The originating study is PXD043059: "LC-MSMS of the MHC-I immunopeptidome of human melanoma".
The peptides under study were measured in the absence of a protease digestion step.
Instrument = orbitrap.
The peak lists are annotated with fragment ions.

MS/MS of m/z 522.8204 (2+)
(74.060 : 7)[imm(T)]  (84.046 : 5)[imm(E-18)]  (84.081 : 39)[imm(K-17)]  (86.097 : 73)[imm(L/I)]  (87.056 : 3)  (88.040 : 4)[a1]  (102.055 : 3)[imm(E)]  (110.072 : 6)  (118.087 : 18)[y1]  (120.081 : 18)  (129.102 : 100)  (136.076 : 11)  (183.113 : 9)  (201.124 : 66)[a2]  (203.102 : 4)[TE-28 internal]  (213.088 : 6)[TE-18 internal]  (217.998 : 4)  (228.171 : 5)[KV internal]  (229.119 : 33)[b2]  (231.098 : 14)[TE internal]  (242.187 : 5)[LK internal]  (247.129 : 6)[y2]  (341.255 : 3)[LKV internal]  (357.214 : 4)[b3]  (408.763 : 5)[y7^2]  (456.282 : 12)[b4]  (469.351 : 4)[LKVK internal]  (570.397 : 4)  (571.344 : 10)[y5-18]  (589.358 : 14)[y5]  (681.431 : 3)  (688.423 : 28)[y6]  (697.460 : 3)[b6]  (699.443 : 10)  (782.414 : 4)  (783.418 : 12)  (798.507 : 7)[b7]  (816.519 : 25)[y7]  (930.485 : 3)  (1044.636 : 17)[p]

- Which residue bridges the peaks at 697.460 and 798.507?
  Between the peaks lies a gap of 101.047, matching threonine (T), for which the residue mass is 101.048.

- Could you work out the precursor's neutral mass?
  1043.626 Da, calculated as (m/z − 1.00728) × 2.

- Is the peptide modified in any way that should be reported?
  No.

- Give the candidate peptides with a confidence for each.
    DLKVKLTEV | very high, 99%

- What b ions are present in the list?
  b2, b3, b4, b6 and b7.